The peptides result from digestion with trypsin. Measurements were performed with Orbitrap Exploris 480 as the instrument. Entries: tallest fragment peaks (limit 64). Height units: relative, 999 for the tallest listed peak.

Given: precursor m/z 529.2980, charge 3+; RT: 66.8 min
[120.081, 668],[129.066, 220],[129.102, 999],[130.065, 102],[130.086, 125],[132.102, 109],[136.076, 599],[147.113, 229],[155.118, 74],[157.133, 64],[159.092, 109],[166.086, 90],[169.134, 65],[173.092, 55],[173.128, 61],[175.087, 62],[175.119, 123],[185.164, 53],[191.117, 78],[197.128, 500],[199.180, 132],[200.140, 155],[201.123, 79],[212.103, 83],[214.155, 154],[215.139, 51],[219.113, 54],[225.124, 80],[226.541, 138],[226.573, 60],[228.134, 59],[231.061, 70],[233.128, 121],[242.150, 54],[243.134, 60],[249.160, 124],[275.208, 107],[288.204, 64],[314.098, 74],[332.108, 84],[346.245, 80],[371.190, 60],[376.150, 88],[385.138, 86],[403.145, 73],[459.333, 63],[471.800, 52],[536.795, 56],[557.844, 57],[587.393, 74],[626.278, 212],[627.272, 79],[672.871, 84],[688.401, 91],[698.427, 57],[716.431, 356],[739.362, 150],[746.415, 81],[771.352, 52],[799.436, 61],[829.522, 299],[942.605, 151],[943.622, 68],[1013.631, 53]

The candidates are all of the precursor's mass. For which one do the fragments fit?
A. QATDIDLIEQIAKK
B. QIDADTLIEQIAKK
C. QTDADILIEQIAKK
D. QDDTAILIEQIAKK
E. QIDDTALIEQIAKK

The answer is E. The counts of b and y ions that match are 9 for A, 11 for B, 9 for C, 9 for D and 13 for E.

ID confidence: 99%
Assigned peaks: y1-H2O = 129.102, y6 = 716.431, y7 = 829.522, y1 = 147.113, b6-H2O = 626.278, a2 = 214.155, y8 = 942.605, b7-H2O = 739.362, y1-NH3 = 130.086, y2 = 275.208, y12^2 = 672.871, DDT internal = 332.108, y3 = 346.245, b2-NH3 = 225.124, b6-NH3 = 627.272, DDT-H2O internal = 314.098, y5 = 587.393, DDTA internal = 403.145, y4 = 459.333, IEQ internal = 371.190, y10^2 = 557.844, y6-H2O = 698.427, b2 = 242.150, y9 = 1013.631, y8^2 = 471.800